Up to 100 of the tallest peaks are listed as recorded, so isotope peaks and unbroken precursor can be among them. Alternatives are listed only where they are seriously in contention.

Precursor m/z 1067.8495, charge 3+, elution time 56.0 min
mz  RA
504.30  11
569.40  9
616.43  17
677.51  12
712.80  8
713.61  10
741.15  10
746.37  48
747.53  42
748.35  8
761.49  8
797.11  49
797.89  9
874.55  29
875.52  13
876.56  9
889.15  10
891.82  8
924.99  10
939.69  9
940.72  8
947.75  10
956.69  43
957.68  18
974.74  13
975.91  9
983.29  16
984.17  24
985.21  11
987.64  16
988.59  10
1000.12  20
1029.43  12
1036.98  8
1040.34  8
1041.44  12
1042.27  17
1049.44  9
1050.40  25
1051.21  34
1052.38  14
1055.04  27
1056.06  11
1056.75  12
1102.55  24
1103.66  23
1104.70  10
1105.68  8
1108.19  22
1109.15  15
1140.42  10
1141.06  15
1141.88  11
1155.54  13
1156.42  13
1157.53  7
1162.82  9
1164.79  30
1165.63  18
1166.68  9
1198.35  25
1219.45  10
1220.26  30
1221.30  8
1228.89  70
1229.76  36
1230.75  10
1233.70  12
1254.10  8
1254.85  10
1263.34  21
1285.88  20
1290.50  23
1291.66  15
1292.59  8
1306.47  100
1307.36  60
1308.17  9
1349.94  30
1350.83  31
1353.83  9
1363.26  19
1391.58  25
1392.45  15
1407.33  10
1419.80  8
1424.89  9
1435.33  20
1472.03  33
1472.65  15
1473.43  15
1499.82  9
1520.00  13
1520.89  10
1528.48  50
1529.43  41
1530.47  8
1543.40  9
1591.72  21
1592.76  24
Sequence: AINYAHNQGSVVVASVGDEGMDLQNQDELK (99%)
Chemical formula: C134H213N39O50S
Share of listed intensity explained: 33%
Neutral mass: 3200.527 Da
Order not fixed by the main ion series: A1-V11, S15-V16, G17-D18
Peak identities: {"504.30": "y4", "677.51": "b13++", "746.37": "y6", "874.55": "y7", "875.52": "y7 isotope", "924.99": "y17++", "956.69": "b19++", "974.74": "y18++", "987.64": "y8", "988.59": "y8 isotope", "1102.55": "y9", "1108.19": "b22++ or y21-H2O++", "1155.54": "b11", "1164.79": "b23++", "1228.89": "b24++", "1233.70": "y10", "1285.88": "b25++", "1290.50": "y11", "1291.66": "y11 isotope", "1349.94": "b26++", "1353.83": "b13", "1407.33": "b27++", "1419.80": "y12", "1424.89": "b14", "1472.03": "b28++", "1528.48": "b29++", "1591.72": "y14"}

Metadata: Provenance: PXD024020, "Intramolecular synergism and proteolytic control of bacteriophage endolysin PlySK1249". Species in the dataset: Streptococcus agalactiae FSL S3-026 and Streptococcus dysgalactiae subsp. equisimilis SK1249. Proteolytic enzyme: trypsin. Expect fragment mass errors of up to 0.5 m/z.